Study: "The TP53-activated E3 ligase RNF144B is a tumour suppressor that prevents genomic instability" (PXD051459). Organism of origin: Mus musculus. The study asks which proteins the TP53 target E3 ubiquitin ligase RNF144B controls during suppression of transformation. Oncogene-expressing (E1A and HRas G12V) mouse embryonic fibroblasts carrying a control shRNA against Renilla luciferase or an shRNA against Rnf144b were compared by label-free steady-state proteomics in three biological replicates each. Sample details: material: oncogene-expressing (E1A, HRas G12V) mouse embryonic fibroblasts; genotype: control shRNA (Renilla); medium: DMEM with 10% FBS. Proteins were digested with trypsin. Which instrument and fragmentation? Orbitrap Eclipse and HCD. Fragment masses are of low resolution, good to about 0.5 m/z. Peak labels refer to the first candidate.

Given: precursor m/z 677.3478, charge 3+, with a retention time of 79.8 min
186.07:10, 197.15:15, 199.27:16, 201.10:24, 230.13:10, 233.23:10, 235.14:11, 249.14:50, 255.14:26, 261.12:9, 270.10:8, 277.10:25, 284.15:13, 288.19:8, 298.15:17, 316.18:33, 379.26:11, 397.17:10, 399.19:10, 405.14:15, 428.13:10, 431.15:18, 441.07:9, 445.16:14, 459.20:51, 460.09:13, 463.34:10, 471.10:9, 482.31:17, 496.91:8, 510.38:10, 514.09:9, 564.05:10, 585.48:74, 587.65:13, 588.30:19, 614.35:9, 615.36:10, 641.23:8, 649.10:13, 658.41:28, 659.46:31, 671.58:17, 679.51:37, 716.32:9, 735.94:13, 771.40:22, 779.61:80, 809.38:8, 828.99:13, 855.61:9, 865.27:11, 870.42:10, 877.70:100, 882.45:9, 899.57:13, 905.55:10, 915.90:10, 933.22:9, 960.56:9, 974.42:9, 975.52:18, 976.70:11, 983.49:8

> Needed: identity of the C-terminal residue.
It is arginine (R).

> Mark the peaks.
459.20,y3 +FHR
658.41,y5 +AQ
771.40,y6 +L
899.57,y7 +Q
679.51,y11 2+
735.94,y12 2+ +L
779.61,y13 2+ +S
828.99,y14 2+ +V
877.70,y15 2+ +P
585.48,y15 3+
277.10,b2 +FE
882.45,y7-NH3
249.14,a2
671.58,p-H2O 3+
460.09,y3 isotope

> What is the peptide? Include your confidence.
FEPVSLLC[+57.0215]GQQLAQFHR
Posterior probability: 99%

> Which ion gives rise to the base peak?
m/z 877.70 is y15 2+: the last 15 residues (PVSLLCGQQLAQFHR), charge 2+.

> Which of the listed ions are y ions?
y3, y5, y6, y7, y11, y12, y13, y14 and y15.